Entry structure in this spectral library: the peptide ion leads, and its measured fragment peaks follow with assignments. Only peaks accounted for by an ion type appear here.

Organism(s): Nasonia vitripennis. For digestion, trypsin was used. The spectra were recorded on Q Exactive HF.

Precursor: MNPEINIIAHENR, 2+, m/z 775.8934
110.071 [97] imm H;
158.092 [45] y1-17;
175.119 [152] y1;
199.108 [165] PE-28 internal;
212.103 [184] NP internal;
227.102 [520] PE internal;
228.134 [100] IN internal;
229.063 [85] b2-17;
246.091 [329] b2;
289.161 [199] y2;
340.187 [200] PEI internal;
341.143 [72] NPE internal;
418.204 [106] y3;
454.230 [259] NPEI internal;
455.156 [82] b4-17;
472.184 [119] b4;
540.301 [97] y9(2+);
555.262 [299] y4;
567.315 [223] PEINI internal;
585.269 [33] b5;
604.827 [33] y10(2+);
626.301 [469] y5;
644.835 [99] y11-17(2+);
653.349 [1000] y11(2+);
739.385 [644] y6;
767.371 [85] prec-17(2+);
852.470 [265] y7;
949.477 [43] y8-17;
966.510 [771] y8;
1079.598 [417] y9;
1208.629 [127] y10;
1305.691 [468] y11
Est. probability: 99%

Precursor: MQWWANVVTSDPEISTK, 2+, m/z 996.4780
147.112 [130] y1;
159.091 [190] imm W;
260.106 [689] b2;
335.192 [253] y3;
444.207 [240] WWA internal;
448.276 [131] y4;
674.372 [1000] y6;
789.400 [144] y7;
876.430 [210] y8;
916.414 [141] b7;
977.480 [539] y9;
1076.547 [761] y10;
1175.609 [219] y11;
1289.659 [359] y12;
1360.697 [391] y13;
1546.774 [209] y14;
1732.864 [132] y15
Est. probability: 99%

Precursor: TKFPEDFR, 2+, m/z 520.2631
74.061 [70] a1;
84.045 [123] imm E-18;
84.081 [210] imm K-17;
102.055 [46] imm E;
120.081 [164] imm F;
175.119 [181] y1;
212.139 [153] b2-18;
230.150 [557] b2;
305.162 [25] y2-17;
322.186 [741] y2;
332.156 [121] y5(2+);
342.129 [61] PED internal;
359.207 [142] b3-18;
377.218 [392] b3;
405.691 [82] y6(2+);
437.211 [52] y3;
663.308 [1000] y5;
810.376 [735] y6
Est. probability: 99%